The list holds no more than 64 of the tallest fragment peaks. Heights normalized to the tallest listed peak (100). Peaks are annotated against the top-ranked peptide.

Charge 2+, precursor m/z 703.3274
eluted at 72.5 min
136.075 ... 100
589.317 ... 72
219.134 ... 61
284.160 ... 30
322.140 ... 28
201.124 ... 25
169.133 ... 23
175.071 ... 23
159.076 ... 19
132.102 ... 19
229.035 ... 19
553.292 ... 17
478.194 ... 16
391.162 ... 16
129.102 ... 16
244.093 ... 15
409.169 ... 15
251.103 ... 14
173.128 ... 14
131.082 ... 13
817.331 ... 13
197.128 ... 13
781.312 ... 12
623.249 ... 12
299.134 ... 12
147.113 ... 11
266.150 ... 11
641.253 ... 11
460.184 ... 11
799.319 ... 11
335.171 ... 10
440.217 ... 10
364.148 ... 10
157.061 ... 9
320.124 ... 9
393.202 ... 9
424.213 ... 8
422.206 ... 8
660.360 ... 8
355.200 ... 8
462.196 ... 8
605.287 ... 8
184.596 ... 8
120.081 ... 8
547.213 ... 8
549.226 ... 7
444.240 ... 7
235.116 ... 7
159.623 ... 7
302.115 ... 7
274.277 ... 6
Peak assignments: y1 +L = 132.102, y2 +S = 219.134, y4 +SS = 393.202, y6 +PV = 589.317, y7 +A = 660.360, b2 +SA = 159.076, b3 +Y = 322.140, b4 +S = 409.169, b8 = 817.331, y2-H2O = 201.124, b4-H2O = 391.162, b5-H2O = 478.194, b6-H2O = 641.253, b8-H2O = 799.319, a2 = 131.082, int SS-H2O = 157.061, int PV-CO = 169.133, int SS = 175.071, int PV = 197.128, int YS = 251.103, int PVS-H2O = 266.150, int PVS = 284.160, int SAPV = 355.200, Y immonium = 136.075
Peptide candidates:
  SAYSSYSAPVSSSL (confidence 99%)
Modifications: none
Cleavages seen: 8 of 13
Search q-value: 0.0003
From protein: Neurofilament light polypeptide (NEFL, P07196)
Specificity: one end was not made by the enzyme
Residues whose order the peaks leave open: S1-A2, S5-S7, P9-V10

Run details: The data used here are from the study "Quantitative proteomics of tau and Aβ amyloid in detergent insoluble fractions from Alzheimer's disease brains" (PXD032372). Species of origin: Homo sapiens. Experimental condition: material: frontal cortex; clinical group: Alzheimer's disease. Enzymatic digestion was performed using trypsin. Setup: Orbitrap Eclipse, HCD.